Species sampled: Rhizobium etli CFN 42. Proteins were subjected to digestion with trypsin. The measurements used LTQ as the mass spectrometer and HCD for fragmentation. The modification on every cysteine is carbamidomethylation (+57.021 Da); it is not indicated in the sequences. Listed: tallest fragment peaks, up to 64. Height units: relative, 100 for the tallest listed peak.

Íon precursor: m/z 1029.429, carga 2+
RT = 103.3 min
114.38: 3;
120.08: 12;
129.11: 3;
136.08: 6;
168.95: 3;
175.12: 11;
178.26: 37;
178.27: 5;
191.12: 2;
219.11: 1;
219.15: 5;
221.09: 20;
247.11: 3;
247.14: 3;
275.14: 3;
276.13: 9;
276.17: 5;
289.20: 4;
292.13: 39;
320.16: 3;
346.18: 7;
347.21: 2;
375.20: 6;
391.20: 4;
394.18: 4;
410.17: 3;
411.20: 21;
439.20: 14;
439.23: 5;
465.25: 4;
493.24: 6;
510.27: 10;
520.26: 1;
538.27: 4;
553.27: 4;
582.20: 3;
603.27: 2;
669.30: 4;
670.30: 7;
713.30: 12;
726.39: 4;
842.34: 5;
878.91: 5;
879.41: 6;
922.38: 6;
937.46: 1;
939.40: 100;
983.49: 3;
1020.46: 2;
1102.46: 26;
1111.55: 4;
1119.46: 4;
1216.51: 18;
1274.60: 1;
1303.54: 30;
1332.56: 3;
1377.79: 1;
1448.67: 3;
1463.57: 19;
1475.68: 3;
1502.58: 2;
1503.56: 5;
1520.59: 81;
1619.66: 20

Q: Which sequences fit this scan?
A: YGAFVGCSNYPECNYTR - 0.99

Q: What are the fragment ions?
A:
mz,ion
120.08,immonium F
136.08,immonium Y
175.12,y1+
191.12,int AF-CO
219.11,int AF
219.15,int FV-CO
221.09,b2+
247.14,int FV
276.13,int GAF
276.17,y2+
292.13,b3+
375.20,int GAFV
411.20,a4+
439.20,b4+
439.23,y3+
510.27,a5+
520.26,b5-H2O+
538.27,b5+
553.27,y4+
713.30,y5+
922.38,y7-NH3+
939.40,y7+
1102.46,y8+
1119.46,b10+
1216.51,b11+
1303.54,y10+
1463.57,y11+
1502.58,y12-H2O+
1503.56,y12-NH3+
1520.59,y12+
1619.66,y13+

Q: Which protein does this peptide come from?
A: DNA topoisomerase 1 (topA, Q2K9P9), residues 623 to 639.